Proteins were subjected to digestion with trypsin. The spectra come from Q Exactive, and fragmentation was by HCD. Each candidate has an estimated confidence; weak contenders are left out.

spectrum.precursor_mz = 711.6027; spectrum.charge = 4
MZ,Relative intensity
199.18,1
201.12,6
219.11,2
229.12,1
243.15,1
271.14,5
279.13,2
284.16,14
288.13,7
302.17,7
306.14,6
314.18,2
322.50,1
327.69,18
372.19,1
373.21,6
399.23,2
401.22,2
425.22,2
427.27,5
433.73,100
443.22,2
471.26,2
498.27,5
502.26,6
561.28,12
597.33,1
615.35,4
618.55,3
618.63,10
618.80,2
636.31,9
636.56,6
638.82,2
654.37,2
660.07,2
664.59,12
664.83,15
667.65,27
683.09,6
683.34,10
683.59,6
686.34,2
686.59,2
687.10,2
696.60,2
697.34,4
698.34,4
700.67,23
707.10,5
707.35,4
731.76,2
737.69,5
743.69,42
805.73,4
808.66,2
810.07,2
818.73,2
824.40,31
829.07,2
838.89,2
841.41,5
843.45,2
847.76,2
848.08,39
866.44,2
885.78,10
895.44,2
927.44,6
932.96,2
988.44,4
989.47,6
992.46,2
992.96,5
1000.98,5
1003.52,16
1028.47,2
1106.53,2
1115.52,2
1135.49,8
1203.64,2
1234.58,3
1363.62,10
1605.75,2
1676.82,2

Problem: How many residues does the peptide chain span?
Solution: It has 24 residues.

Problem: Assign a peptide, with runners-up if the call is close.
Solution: TSLAK[GG]EVFGDTLNESRDPDRPPER - secure, 99%

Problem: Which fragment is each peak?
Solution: y3 at 401.22 | y4 at 498.27 | y5 at 654.37 | y5++ at 327.69 | y7 at 866.44 | y7++ at 433.73 | y14++ at 841.41 | y14+++ at 561.28 | y16++ at 927.44 | y16+++ at 618.63 | y17++ at 1000.98 | y17+++ at 667.65 | y18+++ at 700.67 | y19+++ at 743.69 | y20+++ at 824.40 | y21+++ at 848.08 | y21++++ at 636.31 | y22+++ at 885.78 | y22++++ at 664.59 | y23++++ at 686.34 | b3 at 302.17 | b4 at 373.21 | b5 at 615.35 | b7 at 843.45 | b17++ at 989.47 | y7-NH3++ at 425.22 | y17-NH3++ at 992.46 | y19-NH3++ at 1106.53 | b3-H2O at 284.16 | b5-H2O at 597.33 | p-H2O++++ at 707.10 | p-NH3++++ at 707.35 | SL internal at 201.12 | EV internal at 229.12 | AK[GG] internal at 314.18 | K[GG]E internal at 372.19 | LAK[GG] internal at 427.27 | AK[GG]E internal at 443.22 | K[GG]EV internal at 471.26 | y21++++ M+1 at 636.56 | y22++++ M+1 at 664.83 | y17-NH3++ M+1 at 992.96